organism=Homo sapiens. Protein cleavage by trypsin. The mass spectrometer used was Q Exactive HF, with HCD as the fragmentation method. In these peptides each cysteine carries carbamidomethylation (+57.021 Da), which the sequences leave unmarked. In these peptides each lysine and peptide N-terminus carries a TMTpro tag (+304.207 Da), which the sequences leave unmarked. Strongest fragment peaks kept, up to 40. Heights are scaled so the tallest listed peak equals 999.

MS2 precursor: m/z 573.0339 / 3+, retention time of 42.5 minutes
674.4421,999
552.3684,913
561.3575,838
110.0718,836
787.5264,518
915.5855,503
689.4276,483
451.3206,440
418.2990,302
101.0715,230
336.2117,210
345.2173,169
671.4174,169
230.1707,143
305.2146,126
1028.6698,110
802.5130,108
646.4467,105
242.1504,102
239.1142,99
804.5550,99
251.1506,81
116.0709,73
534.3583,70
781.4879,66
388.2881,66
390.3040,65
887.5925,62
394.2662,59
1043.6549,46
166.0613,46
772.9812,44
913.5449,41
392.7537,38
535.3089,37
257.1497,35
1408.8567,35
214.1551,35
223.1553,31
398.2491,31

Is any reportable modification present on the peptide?
Yes. To report: methylation on E2.

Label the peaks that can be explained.
451.3206 -> y1 +K, 552.3684 -> y2 +T, 689.4276 -> y3 +H, 345.2173 -> y3++, 802.5130 -> y4 +I, 1043.6549 -> y6 +LQ, 418.2990 -> b1 +L, 561.3575 -> b2 +E[+14.0157], 674.4421 -> b3 +I, 787.5264 -> b4 +L, 915.5855 -> b5 +Q, 1028.6698 -> b6 +I, 534.3583 -> y2-H2O, 671.4174 -> y3-H2O, 336.2117 -> y3-H2O++, 392.7537 -> y4-H2O++, 913.5449 -> y5-NH3, 390.3040 -> a1, 646.4467 -> a3, 887.5925 -> a5, 214.1551 -> LQ-CO internal, 223.1553 -> IH-CO internal, 239.1142 -> HT internal, 242.1504 -> LQ internal, 251.1506 -> IH internal, 257.1497 -> E[+14.0157]I internal, 101.0715 -> immonium Q, 110.0718 -> immonium H, 305.2146 -> intact tag

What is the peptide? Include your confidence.
* LE[+14.0157]ILQIHTK (0.90)

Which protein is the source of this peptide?
Transitional endoplasmic reticulum ATPase (VCP, P55072), residues 378 to 386.

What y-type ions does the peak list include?
y1, y2, y3, y4 and y6.

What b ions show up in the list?
b1, b2, b3, b4, b5 and b6.

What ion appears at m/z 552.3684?
m/z 552.3684 is identified as y2, representing the last 2 residues (TK), charge 1+.